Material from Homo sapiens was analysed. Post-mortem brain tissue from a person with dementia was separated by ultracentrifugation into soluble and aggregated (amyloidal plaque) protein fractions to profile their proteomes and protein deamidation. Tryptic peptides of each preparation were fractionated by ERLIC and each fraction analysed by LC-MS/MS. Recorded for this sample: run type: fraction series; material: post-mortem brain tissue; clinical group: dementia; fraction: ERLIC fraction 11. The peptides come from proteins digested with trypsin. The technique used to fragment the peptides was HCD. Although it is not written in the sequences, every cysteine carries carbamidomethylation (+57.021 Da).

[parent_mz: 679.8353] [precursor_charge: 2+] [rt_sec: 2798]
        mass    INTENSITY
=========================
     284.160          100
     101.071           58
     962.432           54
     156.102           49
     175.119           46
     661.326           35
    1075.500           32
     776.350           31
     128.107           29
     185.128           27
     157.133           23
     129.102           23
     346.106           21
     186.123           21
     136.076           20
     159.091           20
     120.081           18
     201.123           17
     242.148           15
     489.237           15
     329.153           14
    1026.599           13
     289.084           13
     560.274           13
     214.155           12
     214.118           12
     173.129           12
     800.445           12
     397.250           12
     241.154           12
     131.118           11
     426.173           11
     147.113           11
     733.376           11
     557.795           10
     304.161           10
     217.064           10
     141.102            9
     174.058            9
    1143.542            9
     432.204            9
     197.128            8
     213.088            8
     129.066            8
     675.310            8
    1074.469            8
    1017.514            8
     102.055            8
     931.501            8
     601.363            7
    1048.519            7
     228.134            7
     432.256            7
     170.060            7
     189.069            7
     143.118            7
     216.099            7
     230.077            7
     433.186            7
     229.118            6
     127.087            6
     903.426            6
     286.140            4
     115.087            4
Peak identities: 175.12 = y1 +R, 304.16 = y2 +E, 489.24 = y4 +GQ, 560.27 = y5 +A, 661.33 = y6 +T, 776.35 = y7 +D, 962.43 = y8 +W, 156.10 = b1 +(+42.01)-L, 284.16 = b2 +Q, 128.11 = a1, 129.07 = AG internal, 214.16 = QI-CO internal, 242.15 = QI internal, 101.07 = Q immonium, 102.06 = E immonium, 159.09 = W immonium
Proposed sequence: (+42.01)-LQIWDTAGQER
Match confidence: 0.55
Not ruled out: (+42.01)-LQLWDTAGQER [0.20]; (+42.01)-IQLWDTAGQER [0.10]; (+42.01)-IQIWDTAGQER [0.10]
I/L variants: identical fragment masses.